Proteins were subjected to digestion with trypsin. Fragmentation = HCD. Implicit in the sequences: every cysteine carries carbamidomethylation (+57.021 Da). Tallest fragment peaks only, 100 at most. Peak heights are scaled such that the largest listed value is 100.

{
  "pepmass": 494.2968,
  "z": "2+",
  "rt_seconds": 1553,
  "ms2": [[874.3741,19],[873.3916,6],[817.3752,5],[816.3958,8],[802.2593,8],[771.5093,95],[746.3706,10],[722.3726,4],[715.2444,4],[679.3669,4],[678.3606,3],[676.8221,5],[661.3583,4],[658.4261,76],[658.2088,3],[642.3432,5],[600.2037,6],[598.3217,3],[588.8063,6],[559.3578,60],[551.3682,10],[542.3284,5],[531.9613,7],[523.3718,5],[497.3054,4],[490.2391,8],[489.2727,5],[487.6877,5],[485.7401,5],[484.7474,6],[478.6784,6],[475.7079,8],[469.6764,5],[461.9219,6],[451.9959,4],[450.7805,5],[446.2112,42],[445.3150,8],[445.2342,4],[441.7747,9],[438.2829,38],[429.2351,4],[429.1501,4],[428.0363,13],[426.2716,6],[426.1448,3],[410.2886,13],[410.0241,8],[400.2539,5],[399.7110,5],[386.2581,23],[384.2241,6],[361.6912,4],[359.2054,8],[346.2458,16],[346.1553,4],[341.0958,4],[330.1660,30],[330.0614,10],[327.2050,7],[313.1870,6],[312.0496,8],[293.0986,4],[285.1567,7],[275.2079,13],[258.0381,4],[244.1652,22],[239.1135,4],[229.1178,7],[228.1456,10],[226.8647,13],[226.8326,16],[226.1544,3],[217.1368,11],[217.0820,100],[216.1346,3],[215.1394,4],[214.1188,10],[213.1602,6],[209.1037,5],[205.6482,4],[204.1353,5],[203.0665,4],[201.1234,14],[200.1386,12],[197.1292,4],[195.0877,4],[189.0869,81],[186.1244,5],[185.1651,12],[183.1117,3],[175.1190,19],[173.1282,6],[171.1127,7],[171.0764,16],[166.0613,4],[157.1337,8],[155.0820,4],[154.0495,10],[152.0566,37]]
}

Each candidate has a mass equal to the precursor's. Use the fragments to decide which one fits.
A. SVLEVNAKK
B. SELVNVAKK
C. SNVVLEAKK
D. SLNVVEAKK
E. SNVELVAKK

B

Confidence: 99%
Fragment annotation:
int VA 171.1127
int LV-CO 185.1651
int VN-CO 186.1244
a2 189.0869
int AK 200.1386
int LV 213.1602
int VN 214.1188
b2 217.0820
y2 275.2079
int NVA 285.1567
int VNV 313.1870
int LVN 327.2050
b3 330.1660
y3 346.2458
int VNVA 384.2241
y7^2 386.2581
int LVNV 426.2716
b4 429.2351
y8-H2O^2 441.7747
y4 445.3150
y8^2 450.7805
y5-NH3 542.3284
y5 559.3578
b6 642.3432
y6 658.4261
y7 771.5093